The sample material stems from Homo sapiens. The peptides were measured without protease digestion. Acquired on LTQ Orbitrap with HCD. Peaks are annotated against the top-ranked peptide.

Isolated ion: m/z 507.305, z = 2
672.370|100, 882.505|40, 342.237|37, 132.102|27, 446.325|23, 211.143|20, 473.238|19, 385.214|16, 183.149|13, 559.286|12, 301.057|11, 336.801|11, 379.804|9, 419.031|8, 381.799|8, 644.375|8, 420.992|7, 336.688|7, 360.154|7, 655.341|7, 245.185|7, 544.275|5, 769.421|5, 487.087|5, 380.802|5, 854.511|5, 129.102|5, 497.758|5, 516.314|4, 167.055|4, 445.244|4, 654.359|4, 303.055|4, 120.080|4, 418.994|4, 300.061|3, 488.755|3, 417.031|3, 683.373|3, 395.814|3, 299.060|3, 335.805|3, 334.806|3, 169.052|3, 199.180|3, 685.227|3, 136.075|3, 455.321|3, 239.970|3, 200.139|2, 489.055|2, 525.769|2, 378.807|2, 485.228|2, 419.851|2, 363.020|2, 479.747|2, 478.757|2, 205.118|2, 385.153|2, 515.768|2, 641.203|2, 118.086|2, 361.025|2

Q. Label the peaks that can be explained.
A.
y1 +L: 132.10
y2 +L: 245.19
y3 +P: 342.24
y4 +L: 455.32
b2 +KA: 200.14
b5 +PDF: 559.29
b6 +L: 672.37
b6(2+): 336.69
b7 +P: 769.42
b7(2+): 385.21
b8 +L: 882.51
b6-H2O: 654.36
b6-NH3: 655.34
a6: 644.38
a8: 854.51
int. LP-CO: 183.15
int. LP: 211.14
int. PDF: 360.15
int. PDFL: 473.24
int. PDFLPL: 683.37
imm. F: 120.08

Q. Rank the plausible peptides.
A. KAPDFLPLL, 99%

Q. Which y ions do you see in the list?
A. y1, y2, y3 and y4.